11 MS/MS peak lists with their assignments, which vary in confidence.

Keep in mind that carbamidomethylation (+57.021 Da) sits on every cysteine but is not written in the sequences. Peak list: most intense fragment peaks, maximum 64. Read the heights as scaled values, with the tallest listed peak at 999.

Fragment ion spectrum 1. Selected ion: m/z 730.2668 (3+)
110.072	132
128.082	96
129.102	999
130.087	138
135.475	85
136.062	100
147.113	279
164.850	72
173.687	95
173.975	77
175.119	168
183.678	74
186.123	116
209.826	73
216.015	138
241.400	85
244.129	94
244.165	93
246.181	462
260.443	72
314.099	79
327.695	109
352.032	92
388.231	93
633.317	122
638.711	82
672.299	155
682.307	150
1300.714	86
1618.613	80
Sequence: none found

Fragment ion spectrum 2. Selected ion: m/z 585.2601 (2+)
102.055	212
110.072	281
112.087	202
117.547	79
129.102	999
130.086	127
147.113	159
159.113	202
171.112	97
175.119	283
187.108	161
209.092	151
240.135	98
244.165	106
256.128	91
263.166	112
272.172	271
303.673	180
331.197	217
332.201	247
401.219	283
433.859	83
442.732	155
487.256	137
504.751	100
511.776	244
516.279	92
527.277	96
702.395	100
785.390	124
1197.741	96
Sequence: unknown

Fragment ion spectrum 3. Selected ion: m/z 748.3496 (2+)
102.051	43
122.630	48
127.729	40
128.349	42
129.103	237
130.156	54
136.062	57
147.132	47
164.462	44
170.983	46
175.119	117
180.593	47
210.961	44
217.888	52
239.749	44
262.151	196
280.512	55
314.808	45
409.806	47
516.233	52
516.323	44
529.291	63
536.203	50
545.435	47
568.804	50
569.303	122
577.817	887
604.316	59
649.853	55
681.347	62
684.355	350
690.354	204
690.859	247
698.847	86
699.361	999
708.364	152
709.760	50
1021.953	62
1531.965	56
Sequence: unassigned

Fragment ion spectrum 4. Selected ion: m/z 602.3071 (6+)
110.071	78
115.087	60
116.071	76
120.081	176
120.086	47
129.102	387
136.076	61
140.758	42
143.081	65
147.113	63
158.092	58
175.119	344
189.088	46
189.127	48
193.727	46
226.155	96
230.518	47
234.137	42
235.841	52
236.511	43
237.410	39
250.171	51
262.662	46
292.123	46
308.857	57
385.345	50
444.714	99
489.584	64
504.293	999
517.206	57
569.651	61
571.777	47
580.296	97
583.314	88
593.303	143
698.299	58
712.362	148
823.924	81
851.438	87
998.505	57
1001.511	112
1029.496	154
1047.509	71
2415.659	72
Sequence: no confident match

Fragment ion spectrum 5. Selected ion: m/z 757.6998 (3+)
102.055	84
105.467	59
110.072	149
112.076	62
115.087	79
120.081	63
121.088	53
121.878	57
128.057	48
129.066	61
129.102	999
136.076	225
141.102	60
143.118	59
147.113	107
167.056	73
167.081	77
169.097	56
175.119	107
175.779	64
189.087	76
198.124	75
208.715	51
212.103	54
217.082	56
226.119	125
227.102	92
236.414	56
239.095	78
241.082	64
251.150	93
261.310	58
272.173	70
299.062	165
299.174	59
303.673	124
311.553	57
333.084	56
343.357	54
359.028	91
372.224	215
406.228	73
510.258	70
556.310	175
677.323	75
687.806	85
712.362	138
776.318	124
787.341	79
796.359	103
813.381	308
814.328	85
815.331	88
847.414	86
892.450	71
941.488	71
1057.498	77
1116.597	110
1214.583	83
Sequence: not identified

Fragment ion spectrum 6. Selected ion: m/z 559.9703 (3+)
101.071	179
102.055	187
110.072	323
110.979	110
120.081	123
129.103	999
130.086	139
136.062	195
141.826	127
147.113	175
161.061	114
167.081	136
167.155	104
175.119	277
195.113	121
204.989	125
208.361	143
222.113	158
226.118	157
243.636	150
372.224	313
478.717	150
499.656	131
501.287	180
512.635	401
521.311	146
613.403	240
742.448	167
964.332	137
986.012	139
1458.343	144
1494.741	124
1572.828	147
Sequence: none found

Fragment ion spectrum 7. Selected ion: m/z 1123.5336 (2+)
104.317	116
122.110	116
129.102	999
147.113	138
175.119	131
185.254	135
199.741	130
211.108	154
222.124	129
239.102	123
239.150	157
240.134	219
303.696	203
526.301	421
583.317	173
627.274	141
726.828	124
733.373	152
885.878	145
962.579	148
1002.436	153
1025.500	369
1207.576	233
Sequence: no peptide assigned

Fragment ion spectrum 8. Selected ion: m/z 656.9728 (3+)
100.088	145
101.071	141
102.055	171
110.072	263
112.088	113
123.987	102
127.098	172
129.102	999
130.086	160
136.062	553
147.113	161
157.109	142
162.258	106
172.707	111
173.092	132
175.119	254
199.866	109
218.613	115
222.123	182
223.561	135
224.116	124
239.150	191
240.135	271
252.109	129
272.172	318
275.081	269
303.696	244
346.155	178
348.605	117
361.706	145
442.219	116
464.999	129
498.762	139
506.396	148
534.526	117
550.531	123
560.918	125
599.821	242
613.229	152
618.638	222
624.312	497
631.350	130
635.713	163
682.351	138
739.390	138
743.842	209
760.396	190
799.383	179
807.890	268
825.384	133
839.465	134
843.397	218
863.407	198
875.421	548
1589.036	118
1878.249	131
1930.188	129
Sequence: no confident match

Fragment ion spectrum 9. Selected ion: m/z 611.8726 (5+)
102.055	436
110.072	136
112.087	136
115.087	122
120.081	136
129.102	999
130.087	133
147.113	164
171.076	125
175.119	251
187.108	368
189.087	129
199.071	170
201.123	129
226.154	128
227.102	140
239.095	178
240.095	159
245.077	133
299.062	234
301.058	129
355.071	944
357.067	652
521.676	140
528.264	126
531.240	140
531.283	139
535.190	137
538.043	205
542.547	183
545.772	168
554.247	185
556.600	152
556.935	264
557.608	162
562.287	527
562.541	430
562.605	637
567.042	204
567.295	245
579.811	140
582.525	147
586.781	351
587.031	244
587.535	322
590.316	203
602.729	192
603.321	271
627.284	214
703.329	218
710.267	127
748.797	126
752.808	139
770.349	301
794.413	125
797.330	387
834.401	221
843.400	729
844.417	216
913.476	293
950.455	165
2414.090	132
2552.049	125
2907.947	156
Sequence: none found

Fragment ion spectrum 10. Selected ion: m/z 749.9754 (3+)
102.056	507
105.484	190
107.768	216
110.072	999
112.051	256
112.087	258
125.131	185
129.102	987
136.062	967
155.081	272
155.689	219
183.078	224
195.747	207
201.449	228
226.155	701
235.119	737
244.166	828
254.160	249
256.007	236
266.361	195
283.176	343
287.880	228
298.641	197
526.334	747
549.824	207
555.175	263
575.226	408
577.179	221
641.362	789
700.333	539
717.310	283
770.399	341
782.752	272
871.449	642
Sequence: unassigned

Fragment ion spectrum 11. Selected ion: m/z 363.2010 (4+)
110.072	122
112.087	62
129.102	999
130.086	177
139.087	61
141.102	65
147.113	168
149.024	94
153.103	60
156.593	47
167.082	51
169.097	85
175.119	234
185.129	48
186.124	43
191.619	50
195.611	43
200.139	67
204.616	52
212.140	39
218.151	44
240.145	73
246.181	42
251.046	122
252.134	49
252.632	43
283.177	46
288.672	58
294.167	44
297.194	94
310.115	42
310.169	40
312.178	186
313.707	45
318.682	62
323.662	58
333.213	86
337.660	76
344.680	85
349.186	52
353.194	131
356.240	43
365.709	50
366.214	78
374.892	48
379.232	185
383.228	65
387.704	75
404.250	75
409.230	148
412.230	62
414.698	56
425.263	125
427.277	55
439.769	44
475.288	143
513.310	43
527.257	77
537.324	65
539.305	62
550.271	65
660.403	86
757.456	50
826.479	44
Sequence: KTPAKS(ph)PGKAASVK 0.70 / KT(ph)PAKSPGKAASVK 0.25
These differ only in where the modification sits.
Protein match: Heterochromatin protein 1-binding protein 3 (HP1BP3, Q5SSJ5)
Peak identities under the best match:
  129.102 y1-H2O
  130.086 y1-NH3
  147.113 y1
  212.140 b2-H2O
  246.181 y2
  283.177 PGK internal
  297.194 PAK internal
  333.213 y3
  379.232 y8^2
  404.250 y4
  475.288 y5
  513.310 y11-H3PO4^2
  660.403 y7
  757.456 y8
  826.479 y9-H3PO4

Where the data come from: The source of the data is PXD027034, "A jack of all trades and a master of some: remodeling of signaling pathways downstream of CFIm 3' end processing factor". The sample analysed here came from Homo sapiens. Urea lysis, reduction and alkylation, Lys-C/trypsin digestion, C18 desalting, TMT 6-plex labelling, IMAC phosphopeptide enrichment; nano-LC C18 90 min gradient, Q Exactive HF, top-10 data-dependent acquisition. Instrument: Q Exactive HF.